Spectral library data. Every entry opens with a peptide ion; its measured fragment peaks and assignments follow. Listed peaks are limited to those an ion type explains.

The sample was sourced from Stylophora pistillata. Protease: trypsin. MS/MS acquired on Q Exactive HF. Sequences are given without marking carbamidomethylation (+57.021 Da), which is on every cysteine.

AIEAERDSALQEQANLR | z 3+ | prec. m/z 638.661
101.071 15 imm. Q
102.055 11 imm. E
157.133 90 a2
175.118 45 y1
185.128 36 b2
242.149 11 int LQ
288.202 12 y2
402.244 14 y3
473.283 37 y4
584.309 9 y5-NH3
601.338 35 y5
730.379 51 y6
800.904 36 y14²⁺
841.409 14 y7-NH3
856.416 14 y15-H2O²⁺
856.914 31 y15-NH3²⁺
858.439 44 y7
865.423 100 y15²⁺
872.409 15 b8
943.444 49 b9
1028.533 14 a10
1056.523 25 b10
Assignment confidence: secure

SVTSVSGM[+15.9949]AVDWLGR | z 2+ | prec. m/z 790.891
159.113 75 a2
175.119 20 y1
187.108 71 b2
201.123 13 int VT
232.140 29 y2
270.145 26 b3-H2O
288.155 27 b3
345.225 27 y3
357.177 53 b4-H2O
375.188 21 b4
456.244 19 b5-H2O
531.300 36 y4
646.330 32 y5
745.400 16 y6
816.435 30 y7
956.494 28 y9-CH4SO
1020.492 30 y9
1043.529 100 y10-CH4SO
1107.524 78 y10
1108.530 82 y10 iso1
1206.586 17 y11
1229.634 13 y12-CH4SO
1230.630 16 y12-CH4SO iso1
Assignment confidence: secure

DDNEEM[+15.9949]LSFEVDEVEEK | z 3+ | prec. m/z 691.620
102.055 22 imm. E
120.081 100 imm. F
129.102 14 y1-H2O
147.113 15 y1
183.113 6 int LS-H2O
201.123 16 int LS
207.113 16 int SF-CO
229.118 6 int EV
231.061 20 b2
235.108 16 int SF
245.077 9 int DE
249.123 15 int FE-CO
258.145 8 y2-H2O
276.156 14 y2
277.118 22 int FE
344.145 16 int EVD
387.187 20 y3-H2O
405.198 15 y3
504.266 20 y4
603.187 13 b5
633.307 16 y5
748.333 61 y6
750.223 7 b6
847.404 46 y7
976.444 29 y8
1123.513 21 y9
1210.549 6 y10
Assignment confidence: secure

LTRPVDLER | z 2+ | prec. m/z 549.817
112.087 7 imm. R-NH3
158.092 16 y1-NH3
175.119 100 y1
187.144 14 a2
215.139 7 b2
364.700 10 y6²⁺
371.239 25 b3
417.245 74 y3
434.237 10 y7-NH3²⁺
442.752 9 y7²⁺
532.271 20 y4
540.812 17 precursor-H2O²⁺
682.388 89 b6
728.394 74 y6
795.472 21 b7
867.468 13 y7-NH3
896.518 17 a8
924.513 43 b8
968.515 13 y8-NH3
Assignment confidence: secure